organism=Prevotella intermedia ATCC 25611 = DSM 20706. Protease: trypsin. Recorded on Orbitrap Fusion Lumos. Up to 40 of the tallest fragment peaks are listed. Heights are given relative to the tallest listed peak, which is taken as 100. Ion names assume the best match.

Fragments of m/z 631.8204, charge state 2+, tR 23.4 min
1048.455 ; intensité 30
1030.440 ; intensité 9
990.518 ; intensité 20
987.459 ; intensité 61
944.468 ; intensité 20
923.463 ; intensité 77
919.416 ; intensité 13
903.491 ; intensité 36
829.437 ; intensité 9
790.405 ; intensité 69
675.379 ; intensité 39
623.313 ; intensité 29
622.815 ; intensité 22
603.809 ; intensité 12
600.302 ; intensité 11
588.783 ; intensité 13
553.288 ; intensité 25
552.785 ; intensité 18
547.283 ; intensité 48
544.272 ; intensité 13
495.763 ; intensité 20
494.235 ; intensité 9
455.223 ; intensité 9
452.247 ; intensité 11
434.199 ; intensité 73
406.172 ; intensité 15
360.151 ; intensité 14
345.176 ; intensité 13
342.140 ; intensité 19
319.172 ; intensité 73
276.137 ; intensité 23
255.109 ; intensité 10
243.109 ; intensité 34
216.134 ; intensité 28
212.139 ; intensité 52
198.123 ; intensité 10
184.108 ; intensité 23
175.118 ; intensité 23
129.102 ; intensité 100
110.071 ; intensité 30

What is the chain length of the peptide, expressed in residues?
Its length is 12 residues.

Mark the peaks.
y1 +R	175.118
y3 +GS	319.172
y4 +N[Deamidated]	434.199
y5 +L	547.283
y6 +K	675.379
y7 +D	790.405
y8 +L	903.491
y8^2	452.247
y9 +S	990.518
y9^2	495.763
y10^2 +N	552.785
b4	360.151
b8	829.437
b9 +N[Deamidated]	944.468
y10-NH3^2	544.272
b3-H2O	255.109
b4-H2O	342.140
b5-H2O	455.223
parent-H2O^2	622.815
parent-NH3^2	623.313

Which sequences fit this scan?
GTNSLDKLN[Deamidated]GSR [confident]

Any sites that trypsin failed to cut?
1 left uncut: after K7.

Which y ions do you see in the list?
y1, y3, y4, y5, y6, y7, y8, y9 and y10.

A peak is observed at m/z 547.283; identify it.
m/z 547.283 is labelled y5, which refers to the last 5 residues (LNGSR), charge 1+.